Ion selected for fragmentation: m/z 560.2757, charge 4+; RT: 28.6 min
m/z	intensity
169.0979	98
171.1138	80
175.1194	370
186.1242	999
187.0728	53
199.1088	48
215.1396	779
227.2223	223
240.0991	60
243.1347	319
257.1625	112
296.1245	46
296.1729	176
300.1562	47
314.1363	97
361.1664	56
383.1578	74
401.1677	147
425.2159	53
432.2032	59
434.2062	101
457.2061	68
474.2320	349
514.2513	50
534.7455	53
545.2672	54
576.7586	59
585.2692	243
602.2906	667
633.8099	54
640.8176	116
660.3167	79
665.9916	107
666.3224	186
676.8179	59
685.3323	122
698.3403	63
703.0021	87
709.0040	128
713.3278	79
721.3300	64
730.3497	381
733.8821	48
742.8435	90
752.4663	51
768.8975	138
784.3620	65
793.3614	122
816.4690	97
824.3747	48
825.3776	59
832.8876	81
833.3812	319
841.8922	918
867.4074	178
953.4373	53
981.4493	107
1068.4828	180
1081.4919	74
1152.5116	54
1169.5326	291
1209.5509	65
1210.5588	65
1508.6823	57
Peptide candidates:
#1 IEGAGKPTDSITSNHQGAPSDR (firm, 99%)
Elemental formula: C91H148N30O36; Monoisotopic mass: 2237.0673 Da; Bonds covered: 16 of 21; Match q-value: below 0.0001; Taxon: Danio rerio; Order not fixed by the main ion series: A4-K6, S10-I11, P19-D21
Peaks accounted for: 169.0979: internal AP; 171.1138: internal PT-CO; 175.1194: y1; 186.1242: internal GK; 187.0728: internal EG; 199.1088: internal PT; 215.1396: a2; 243.1347: b2; 257.1625: internal AGK; 296.1245: internal PTD-H2O; 300.1562: b3; 314.1363: internal PTD; 401.1677: internal PTDS; 434.2062: y8^2; 457.2061: y4-NH3; 474.2320: y4; 514.2513: internal PTDSI; 534.7455: y10^2; 545.2672: y5; 576.7586: y11-NH3^2; 585.2692: y11^2; 602.2906: y6; 665.9916: y20^3; 666.3224: y20^3 13C; 676.8179: y13-NH3^2; 685.3323: y13^2; 709.0040: y21^3; 713.3278: y7-NH3; 730.3497: y7; 742.8435: y14^2; 784.3620: y15-H2O^2; 793.3614: y15^2; 832.8876: y16-H2O^2; 833.3812: y16-NH3^2; 841.8922: y16^2; 867.4074: y8; 981.4493: y9; 1068.4828: y10; 1152.5116: y11-NH3; 1169.5326: y11

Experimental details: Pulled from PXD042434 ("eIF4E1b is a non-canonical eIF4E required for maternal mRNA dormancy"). The sample originates from Danio rerio. Proteolytic enzyme: trypsin. How were the ions fragmented? By HCD.